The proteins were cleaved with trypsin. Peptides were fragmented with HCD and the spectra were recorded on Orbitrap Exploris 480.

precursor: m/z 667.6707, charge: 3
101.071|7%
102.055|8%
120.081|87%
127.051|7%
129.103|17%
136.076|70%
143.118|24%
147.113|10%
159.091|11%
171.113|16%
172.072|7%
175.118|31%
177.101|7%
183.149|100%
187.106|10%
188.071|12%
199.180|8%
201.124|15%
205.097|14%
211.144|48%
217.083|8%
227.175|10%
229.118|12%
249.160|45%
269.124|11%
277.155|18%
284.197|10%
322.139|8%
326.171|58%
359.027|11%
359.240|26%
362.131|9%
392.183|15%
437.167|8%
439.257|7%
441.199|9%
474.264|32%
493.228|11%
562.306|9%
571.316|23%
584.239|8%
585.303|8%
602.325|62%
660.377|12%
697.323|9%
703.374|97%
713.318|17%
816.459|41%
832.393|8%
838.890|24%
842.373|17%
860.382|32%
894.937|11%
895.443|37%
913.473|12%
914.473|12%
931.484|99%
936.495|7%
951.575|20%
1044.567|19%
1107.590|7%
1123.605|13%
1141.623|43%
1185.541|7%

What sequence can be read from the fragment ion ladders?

The uncharged mass of the precursor at m/z 667.6707 (3+) is 1999.990 Da.

We read the y series from the C-terminus, starting from water plus a proton (19.018):
y1 175.118: +156.100 = R
y3 359.240: +184.122 = maybe A + L/I; order not shown
y4 474.264: +115.024 = D
y5 602.325: +128.061 = Q
y6 703.374: +101.049 = T
y7 816.459: +113.085 = L/I
y8 931.484: +115.025 = D
y9 1044.567: +113.083 = L/I
y10 1141.623: +97.056 = P
Mass difference, last y ion to MH+: 859.37 = a gap (residues unknown)

The b series goes from the N-terminus, and its starting value is a proton (1.007):
b2 277.155: +276.148 = maybe L/I + Y; order not shown
b3 392.183: +115.028 = D
b4 493.228: +101.045 = T
b6 713.318: +220.090 = maybe G + Y; order not shown
b7 860.382: +147.064 = F
b? 1185.541: +325.159 = a gap (residues unknown)

Putting the steps together: {276.148}DT{220.090}FPLDLTQD{184.122}R. This is not a full sequence. Leu and Ile weigh the same, so both are written L.

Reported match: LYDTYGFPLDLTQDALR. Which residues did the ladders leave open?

276.148 Da is LY, whose residues add up to 276.147.
220.090 Da is YG, whose residues add up to 220.085.
184.122 Da is AL, whose residues add up to 184.121.
The whole peptide comes to 1999.989 Da, against 1999.990 measured.

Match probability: 0.99
Assigned peaks:
101.071	imm(Q)
120.081	imm(F)
136.076	imm(Y)
175.118	y1
177.101	GF-CO internal
183.149	PL-CO internal
201.124	LD-CO internal
205.097	GF internal
211.144	PL internal
217.083	DT internal
229.118	LD internal
249.160	a2
277.155	b2
322.139	TYG internal
326.171	PLD internal
359.240	y3
392.183	b3
437.167	DTYG internal
439.257	PLDL internal
474.264	y4
493.228	b4
562.306	y10-H2O++
571.316	y10++
585.303	y5-NH3
602.325	y5
703.374	y6
713.318	b6
816.459	y7
832.393	a7
842.373	b7-H2O
860.382	b7
913.473	y8-H2O
914.473	y8-H2O 13C
931.484	y8
1044.567	y9
1123.605	y10-H2O
1141.623	y10
1185.541	b10